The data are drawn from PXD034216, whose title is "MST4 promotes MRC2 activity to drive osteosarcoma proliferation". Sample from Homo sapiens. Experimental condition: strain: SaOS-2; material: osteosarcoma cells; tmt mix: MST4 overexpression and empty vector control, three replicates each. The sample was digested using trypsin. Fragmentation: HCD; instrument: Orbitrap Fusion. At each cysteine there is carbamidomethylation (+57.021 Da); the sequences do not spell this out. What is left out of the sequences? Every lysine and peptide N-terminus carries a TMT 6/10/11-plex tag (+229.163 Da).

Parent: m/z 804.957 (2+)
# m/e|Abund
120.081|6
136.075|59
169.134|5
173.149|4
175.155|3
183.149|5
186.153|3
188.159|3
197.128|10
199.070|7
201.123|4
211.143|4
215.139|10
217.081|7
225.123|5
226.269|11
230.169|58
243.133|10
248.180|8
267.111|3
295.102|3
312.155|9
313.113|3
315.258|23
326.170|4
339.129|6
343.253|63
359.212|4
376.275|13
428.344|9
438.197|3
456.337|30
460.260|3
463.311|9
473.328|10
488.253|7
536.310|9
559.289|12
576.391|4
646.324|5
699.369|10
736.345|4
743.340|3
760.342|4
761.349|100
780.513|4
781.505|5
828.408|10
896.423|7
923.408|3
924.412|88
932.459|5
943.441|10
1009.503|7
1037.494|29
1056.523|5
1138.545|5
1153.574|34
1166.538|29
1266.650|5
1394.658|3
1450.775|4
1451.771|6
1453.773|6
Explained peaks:
- imm Y, 136.075
- tag ion, 230.169
- a1, 315.258
- int. PID, 326.170
- b1, 343.253
- y1, 376.275
- a2, 428.344
- b2, 456.337
- y2, 536.310
- y3, 699.369
- b5, 781.505
- y4, 828.408
- y5, 943.441
- y6, 1056.523
- y7, 1153.574
- y8, 1266.650
Leading candidate: LIPIDEYCK
Confidence: near certain, 99%
Share of listed intensity explained: 41%; Bond coverage: 8 of 8; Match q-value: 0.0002; Protein's organism: Homo sapiens; Neutral mass: 1607.899 Da; Order not fixed by the main ion series: none